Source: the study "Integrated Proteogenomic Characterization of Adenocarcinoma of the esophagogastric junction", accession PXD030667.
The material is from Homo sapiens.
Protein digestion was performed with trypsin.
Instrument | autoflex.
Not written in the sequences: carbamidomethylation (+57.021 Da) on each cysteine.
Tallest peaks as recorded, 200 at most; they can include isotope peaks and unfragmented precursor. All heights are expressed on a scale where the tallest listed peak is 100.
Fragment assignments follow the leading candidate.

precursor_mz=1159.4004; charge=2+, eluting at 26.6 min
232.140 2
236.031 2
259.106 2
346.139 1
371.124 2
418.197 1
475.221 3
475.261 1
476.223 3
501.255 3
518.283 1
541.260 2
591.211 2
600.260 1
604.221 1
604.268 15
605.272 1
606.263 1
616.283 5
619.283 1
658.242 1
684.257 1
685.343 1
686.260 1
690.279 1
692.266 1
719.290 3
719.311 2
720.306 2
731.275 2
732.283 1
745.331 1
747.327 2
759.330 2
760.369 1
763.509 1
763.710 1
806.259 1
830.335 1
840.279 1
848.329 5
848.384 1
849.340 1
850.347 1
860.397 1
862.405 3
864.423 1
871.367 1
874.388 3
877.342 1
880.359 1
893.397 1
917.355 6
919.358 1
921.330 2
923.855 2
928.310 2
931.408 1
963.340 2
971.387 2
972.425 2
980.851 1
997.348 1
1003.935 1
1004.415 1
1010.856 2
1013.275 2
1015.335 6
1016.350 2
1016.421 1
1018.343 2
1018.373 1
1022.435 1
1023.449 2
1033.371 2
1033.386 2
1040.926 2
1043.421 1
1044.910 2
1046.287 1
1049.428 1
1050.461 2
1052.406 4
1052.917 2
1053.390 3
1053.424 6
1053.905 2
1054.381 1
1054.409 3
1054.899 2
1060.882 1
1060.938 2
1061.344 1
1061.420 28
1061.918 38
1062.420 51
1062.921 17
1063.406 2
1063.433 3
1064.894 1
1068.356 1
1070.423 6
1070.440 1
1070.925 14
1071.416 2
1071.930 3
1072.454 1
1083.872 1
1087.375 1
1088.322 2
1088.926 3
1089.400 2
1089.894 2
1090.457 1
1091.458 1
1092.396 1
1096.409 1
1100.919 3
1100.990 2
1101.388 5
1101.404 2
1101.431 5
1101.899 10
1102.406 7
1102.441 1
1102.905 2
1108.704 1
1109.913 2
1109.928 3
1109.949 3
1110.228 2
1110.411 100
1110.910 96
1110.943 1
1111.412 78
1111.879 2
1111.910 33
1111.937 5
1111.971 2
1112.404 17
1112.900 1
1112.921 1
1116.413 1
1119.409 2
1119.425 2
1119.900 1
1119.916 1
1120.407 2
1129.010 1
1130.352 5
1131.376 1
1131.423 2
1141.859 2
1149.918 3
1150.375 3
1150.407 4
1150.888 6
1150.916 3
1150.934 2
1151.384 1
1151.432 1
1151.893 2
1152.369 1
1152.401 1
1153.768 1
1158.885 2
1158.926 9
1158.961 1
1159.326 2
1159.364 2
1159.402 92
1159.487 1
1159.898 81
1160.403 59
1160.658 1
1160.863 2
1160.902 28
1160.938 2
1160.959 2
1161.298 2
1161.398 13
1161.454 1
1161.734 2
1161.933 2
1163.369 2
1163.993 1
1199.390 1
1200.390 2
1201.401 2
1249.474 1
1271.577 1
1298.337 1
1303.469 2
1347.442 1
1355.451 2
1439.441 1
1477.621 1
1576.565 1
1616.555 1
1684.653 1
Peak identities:
y2 232.140
y4 418.197
y5 475.221
b4 501.255
y6 604.268
y6 iso1 605.272
b5 616.283
y7 719.290
b6 745.331
y8-H2O 830.335
y8 848.329
b7 874.388
y9-H3PO4 917.355
b8-NH3 1004.415
y9 1015.335
b9-H3PO4 1090.457
b9-H3PO4 iso1 1091.458
precursor-H3PO4++ 1110.411
precursor-H3PO4++ iso1 1110.910
precursor-H3PO4++ iso2 1111.412
precursor-H3PO4++ iso3 1111.910
y10 1130.352
precursor-H2O++ 1150.375
precursor-NH3++ 1150.888
precursor-NH3++ iso1 1151.384
precursor-NH3++ iso2 1151.893
precursor-NH3++ iso3 1152.401
y11-H3PO4 1199.390
y11-H3PO4 iso1 1200.390
y11-H3PO4 iso2 1201.401
b10 1303.469
b13-H3PO4 1616.555
Call: RIACDEEFS[+79.9663]DS[+79.9663]EDEGEGGR
Est. probability: 99%
Modifications: phosphorylation on S9 and phosphorylation on S11 | Formula: C84H130N26O45P2S | Monoisotopic mass: 2316.7879 Da | Explained intensity: 35% | Cleavages seen: 12 of 18 | Protein's organism: Homo sapiens | Observed mass: 2316.786 Da